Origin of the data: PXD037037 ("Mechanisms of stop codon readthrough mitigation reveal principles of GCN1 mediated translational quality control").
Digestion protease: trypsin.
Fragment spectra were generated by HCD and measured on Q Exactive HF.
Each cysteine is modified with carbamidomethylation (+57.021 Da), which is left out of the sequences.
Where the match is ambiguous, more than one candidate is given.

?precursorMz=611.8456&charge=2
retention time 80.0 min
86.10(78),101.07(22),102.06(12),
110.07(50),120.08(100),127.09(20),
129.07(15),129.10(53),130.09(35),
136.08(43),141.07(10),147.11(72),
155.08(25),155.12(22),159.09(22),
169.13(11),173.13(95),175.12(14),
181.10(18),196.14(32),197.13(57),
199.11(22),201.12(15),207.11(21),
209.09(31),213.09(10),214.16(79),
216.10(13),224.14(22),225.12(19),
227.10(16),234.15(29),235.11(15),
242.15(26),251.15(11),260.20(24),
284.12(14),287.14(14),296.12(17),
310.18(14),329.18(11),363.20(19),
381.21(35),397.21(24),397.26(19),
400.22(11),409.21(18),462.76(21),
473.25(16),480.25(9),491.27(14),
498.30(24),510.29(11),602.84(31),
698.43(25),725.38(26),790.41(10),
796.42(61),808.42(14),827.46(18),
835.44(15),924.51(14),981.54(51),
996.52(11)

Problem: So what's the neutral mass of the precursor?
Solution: Taking the proton mass 1.00728 off the m/z and then multiplying by 2 gives 1221.677 Da.

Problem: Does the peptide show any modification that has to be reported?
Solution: No, none to report.

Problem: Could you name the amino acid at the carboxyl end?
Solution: It is lysine (K).

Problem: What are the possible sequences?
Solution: QLGPESLTHLK
Confidence: near certain, 99%
Other contenders: none in contention

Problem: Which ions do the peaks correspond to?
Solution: y1 at 147.11, y2 at 260.20, y3 at 397.26, y4 at 498.30, y6 at 698.43, y7 at 827.46, y8 at 924.51, y8 2+ at 462.76, y9 at 981.54, y9 2+ at 491.27, b2 at 242.15, b7 at 725.38, y1-H2O at 129.10, y1-NH3 at 130.09, b2-H2O at 224.14, b2-NH3 at 225.12, b8-H2O at 808.42, b9-H2O 2+ at 473.25, a1 at 101.07, a2 at 214.16, precursor-H2O 2+ at 602.84, int. GP-CO at 127.09, int. GP at 155.08, int. SL-CO at 173.13, int. PE-CO at 199.11, int. SL at 201.12, int. PE-H2O at 209.09, int. PE at 227.10, int. HL at 251.15, int. GPE at 284.12, int. LGPE at 397.21, imm L/I at 86.10, imm E at 102.06, imm H at 110.07

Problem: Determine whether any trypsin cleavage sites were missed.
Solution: It has none.

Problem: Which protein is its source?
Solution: Transcription factor BTF3 homolog (icd-1, Q18885, Caenorhabditis elegans), residues 111 to 121.

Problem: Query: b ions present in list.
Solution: b2 and b7.